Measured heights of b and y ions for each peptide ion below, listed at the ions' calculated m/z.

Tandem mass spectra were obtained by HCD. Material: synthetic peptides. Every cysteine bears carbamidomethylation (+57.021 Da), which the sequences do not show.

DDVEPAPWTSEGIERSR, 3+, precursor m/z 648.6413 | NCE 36
(743.376,100) [y13^2]
(659.331,60) [y11^2]
(231.061,21) [b2]
(694.849,17) [y12^2]
(807.897,14) [y14^2]
(330.130,13) [b3]
(175.119,8) [y1]
(610.805,7) [y10^2]
(517.765,7) [y9^2]
(857.431,6) [y15^2]
(717.400,6) [y6]
(1034.522,5) [y9]
(933.475,3) [y8]
(418.252,3) [y3]
(262.151,3) [y2]
(1317.655,2) [y11]
(359.204,1) [y6^2]
(467.241,1) [y8^2]
(423.725,1) [y7^2]

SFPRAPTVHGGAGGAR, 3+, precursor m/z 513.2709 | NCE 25
(545.279,100) [y7]
(341.673,73) [y8^2]
(856.468,60) [b8]
(652.353,57) [y14^2]
(497.267,55) [b9^2]
(525.776,29) [y12^2]
(525.778,29) [b10^2]
(488.258,26) [y6]
(488.262,26) [b4]
(682.338,17) [y8]
(682.347,17) [b15^2]
(757.399,10) [b7]
(235.108,8) [b2]
(589.807,8) [b12^2]
(554.288,8) [b11^2]
(360.199,5) [y4]
(391.207,5) [y9^2]
(490.257,2) [y11^2]
(175.119,2) [y1]
(646.828,2) [b14^2]
(431.236,2) [y5]
(428.737,2) [b8^2]
(559.299,1) [b5]

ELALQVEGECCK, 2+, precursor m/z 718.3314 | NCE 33
(881.349,100) [y7]
(782.281,83) [y6]
(653.238,75) [y5]
(314.171,63) [b3]
(243.134,57) [b2]
(467.174,46) [y3]
(1009.408,44) [y8]
(1122.492,31) [y9]
(307.143,28) [y2]
(1193.529,27) [y10]
(596.217,9) [y4]
(427.255,8) [b4]
(147.113,6) [y1]
(555.314,5) [b5]
(654.382,3) [b6]
(505.208,2) [y8^2]
(391.644,1) [y6^2]
(561.750,1) [y9^2]

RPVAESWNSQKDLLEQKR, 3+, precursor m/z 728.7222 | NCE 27
(901.510,100) [y7]
(699.842,89) [b12^2]
(175.119,54) [y1]
(1029.605,50) [y8]
(786.483,50) [y6]
(673.399,42) [y5]
(1155.554,41) [b10]
(560.315,38) [y4]
(1014.529,37) [y17^2]
(826.421,35) [b7]
(940.464,35) [b8]
(756.384,33) [b13^2]
(622.852,32) [y10^2]
(1005.524,27) [b17^2]
(431.272,27) [y3]
(515.306,25) [y8^2]
(640.341,24) [b6]
(514.251,24) [b9^2]
(941.476,21) [b16^2]
(553.309,20) [b5]
(1027.496,20) [b9]
(679.873,18) [y11^2]
(451.259,16) [y7^2]
(579.336,13) [y9^2]
(1157.664,12) [y9]
(1244.696,12) [y10]
(642.328,11) [b11^2]
(470.735,11) [b8^2]
(424.267,8) [b4]
(816.429,8) [y13^2]
(303.214,8) [y2]
(413.714,8) [b7^2]
(393.745,6) [y6^2]
(578.281,5) [b10^2]
(353.230,5) [b3]

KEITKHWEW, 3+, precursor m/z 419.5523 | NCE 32
(205.097,100) [y1]
(886.421,17) [y6]
(600.372,15) [b5]
(472.277,15) [b4]
(500.256,14) [y7^2]
(371.229,14) [b3]
(258.145,11) [b2]
(526.780,11) [b8^2]
(334.140,10) [y2]
(657.278,9) [y4]
(785.373,9) [y5]
(369.219,6) [b6^2]
(443.714,5) [y6^2]
(564.777,4) [y8^2]

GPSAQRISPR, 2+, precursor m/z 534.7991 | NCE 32
(175.119,100) [y1]
(797.426,59) [b8]
(272.172,52) [y2]
(359.204,48) [y3]
(155.081,42) [b2]
(242.114,29) [b3]
(472.288,28) [y4]
(313.151,22) [b4]
(597.310,22) [b6]
(506.288,19) [y9^2]
(710.394,19) [b7]
(378.727,17) [y6^2]